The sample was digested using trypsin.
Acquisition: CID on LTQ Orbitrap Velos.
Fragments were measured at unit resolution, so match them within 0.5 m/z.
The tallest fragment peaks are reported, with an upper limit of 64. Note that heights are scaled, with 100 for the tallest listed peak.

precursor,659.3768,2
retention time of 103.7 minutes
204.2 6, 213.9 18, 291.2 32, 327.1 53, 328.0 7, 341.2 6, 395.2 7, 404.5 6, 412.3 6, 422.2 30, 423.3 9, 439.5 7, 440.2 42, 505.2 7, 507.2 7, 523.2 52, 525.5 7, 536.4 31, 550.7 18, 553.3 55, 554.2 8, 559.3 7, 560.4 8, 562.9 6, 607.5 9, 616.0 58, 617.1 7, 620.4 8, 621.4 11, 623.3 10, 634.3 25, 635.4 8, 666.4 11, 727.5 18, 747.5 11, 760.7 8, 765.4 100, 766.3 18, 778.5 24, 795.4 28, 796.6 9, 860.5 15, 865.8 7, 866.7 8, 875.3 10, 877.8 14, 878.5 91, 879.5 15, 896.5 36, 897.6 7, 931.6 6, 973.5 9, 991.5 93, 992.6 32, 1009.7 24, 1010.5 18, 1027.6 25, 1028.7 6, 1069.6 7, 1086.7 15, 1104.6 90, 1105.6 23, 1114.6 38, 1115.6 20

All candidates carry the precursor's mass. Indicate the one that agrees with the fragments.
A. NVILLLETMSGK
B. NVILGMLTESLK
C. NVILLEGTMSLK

Choice A (NVILLLETMSGK). Count of matched b and y ions: 18 for A, 8 for B and 9 for C.

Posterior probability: 99%
Peak labels: 204.2 is y2 | 291.2 is y3 | 327.1 is b3 | 412.3 is a4 | 422.2 is y4 | 440.2 is b4 | 505.2 is y5-H2O | 523.2 is y5 | 525.5 is a5 | 536.4 is b5-NH3 | 553.3 is b5 | 554.2 is b5 isotope | 634.3 is y6-H2O | 635.4 is y6-H2O isotope | 666.4 is b6 | 765.4 is y7 | 766.3 is y7 isotope | 778.5 is b7-NH3 | 795.4 is b7 | 860.5 is y8-H2O | 878.5 is y8 | 896.5 is b8 | 897.6 is b8 isotope | 973.5 is y9-H2O | 991.5 is y9 | 992.6 is y9 isotope | 1027.6 is b9 | 1028.7 is b9 isotope | 1086.7 is y10-H2O or a10 | 1104.6 is y10 | 1105.6 is y10 isotope | 1114.6 is b10 | 1115.6 is b10 isotope